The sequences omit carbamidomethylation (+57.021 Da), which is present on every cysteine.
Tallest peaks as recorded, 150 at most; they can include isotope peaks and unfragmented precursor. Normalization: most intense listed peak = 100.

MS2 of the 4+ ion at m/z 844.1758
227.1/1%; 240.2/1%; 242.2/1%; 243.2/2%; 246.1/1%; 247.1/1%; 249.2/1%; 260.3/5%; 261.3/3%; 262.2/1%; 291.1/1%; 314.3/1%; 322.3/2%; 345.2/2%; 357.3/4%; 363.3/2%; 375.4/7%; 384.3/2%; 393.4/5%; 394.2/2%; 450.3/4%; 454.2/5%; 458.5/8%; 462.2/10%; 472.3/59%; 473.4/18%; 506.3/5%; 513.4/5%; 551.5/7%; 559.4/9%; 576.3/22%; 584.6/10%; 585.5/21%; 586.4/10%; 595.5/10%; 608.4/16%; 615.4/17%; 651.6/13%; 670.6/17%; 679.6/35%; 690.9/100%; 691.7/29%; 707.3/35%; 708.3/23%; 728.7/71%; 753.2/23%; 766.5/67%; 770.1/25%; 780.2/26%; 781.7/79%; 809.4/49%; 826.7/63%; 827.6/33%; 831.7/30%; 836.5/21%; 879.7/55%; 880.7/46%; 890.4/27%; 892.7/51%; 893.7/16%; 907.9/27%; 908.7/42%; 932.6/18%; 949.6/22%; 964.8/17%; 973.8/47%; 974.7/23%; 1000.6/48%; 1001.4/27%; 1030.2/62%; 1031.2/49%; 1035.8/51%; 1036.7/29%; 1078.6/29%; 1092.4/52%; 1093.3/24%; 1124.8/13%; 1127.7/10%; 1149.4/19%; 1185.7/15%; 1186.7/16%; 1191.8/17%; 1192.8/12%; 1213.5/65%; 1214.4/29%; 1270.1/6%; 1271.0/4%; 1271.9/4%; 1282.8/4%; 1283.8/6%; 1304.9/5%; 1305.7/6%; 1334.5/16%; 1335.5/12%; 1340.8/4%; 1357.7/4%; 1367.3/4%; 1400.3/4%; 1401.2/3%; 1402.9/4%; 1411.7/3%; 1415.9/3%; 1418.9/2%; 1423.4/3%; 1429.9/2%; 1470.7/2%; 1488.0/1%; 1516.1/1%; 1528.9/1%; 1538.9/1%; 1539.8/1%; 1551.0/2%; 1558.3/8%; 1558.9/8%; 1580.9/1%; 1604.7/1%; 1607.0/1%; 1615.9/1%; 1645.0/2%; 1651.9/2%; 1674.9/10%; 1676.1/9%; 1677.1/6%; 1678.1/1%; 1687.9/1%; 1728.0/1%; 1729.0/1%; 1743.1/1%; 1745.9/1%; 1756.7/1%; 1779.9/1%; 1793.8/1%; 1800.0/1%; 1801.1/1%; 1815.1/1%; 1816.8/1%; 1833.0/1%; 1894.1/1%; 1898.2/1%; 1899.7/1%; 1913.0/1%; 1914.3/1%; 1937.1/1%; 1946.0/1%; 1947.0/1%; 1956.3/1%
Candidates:
- (carb)-IVKPNGEKPDEFESGISQALLELEMNSDLK (0.85)
PTMs: carbamylation on the N-terminus; Elemental formula: C146H237N37O52S; Theoretical neutral mass: 3372.6759 Da; Precursor error: -0.5 ppm; Bond coverage: 14 of 29; Source protein: Small ribosomal subunit protein eS7 (RPS7, P62081); Organism: Homo sapiens
Identified fragments: [(260.3, "y2"), (375.4, "y3"), (462.2, "y4"), (576.3, "y5"), (707.3, "y6"), (836.5, "y7"), (949.6, "y8"), (1078.6, "y9"), (1191.8, "y10"), (1304.9, "y11"), (384.3, "b3"), (595.5, "b5"), (781.7, "b7"), (892.7, "b16^2+"), (1035.8, "b19^2+"), (690.9, "b19^3+"), (1092.4, "b20^2+"), (728.7, "b20^3+"), (766.5, "b21^3+"), (1213.5, "b22^2+"), (809.4, "b22^3+"), (1270.1, "b23^2+"), (1334.5, "b24^2+"), (243.2, "y2-17"), (357.3, "y3-18"), (559.4, "y5-17"), (932.6, "y8-17"), (1357.7, "y12-18"), (1192.8, "y10 iso1")]

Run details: Species in the dataset: Homo sapiens and Mus musculus. Protein digestion was performed with trypsin. MS2 resolution: low (0.5 m/z tolerance).